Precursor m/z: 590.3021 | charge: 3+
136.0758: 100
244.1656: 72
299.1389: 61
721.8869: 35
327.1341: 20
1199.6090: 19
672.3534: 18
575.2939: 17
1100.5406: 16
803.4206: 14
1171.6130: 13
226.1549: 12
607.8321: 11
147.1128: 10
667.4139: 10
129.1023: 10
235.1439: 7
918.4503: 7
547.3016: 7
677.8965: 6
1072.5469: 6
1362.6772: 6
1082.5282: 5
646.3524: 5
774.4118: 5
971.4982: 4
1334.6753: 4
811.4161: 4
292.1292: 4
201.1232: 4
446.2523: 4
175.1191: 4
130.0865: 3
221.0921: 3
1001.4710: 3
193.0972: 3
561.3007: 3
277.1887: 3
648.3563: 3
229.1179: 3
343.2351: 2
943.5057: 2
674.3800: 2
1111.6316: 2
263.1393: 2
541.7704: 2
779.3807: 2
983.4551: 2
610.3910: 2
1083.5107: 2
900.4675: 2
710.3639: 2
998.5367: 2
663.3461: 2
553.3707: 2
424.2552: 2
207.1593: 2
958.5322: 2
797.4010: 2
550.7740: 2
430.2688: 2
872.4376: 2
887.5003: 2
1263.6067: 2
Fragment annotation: 129.1023 -> y1-H2O, 130.0865 -> y1-NH3, 136.0758 -> imm. Y, 147.1128 -> y1, 201.1232 -> internal LS, 226.1549 -> y2-H2O, 229.1179 -> internal VE, 244.1656 -> y2, 299.1389 -> a2, 327.1341 -> b2, 343.2351 -> y3, 430.2688 -> y4, 607.8321 -> y11^2, 663.3461 -> y12-H2O^2, 672.3534 -> y12^2, 721.8869 -> y13^2
Peptide matches:
#1 YYVEGTRPEMLSVPK: firm
Modified residues: none | Neutral mass: 1767.884 Da
Probably co-isolated: VYDELSALDR, 2+, precursor 590.79. Ions: 175.1191 -> y1, 263.1393 -> b2, 561.3007 -> y5, 674.3800 -> y6, 803.4206 -> y7, 918.4503 -> y8

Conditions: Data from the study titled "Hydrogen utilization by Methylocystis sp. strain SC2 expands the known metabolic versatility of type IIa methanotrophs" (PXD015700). The sample comes from Methylocystis hydrogenophila. Recorded for this sample: strain: SC2; material: cells. enzyme=trypsin. Instrument used: Q Exactive.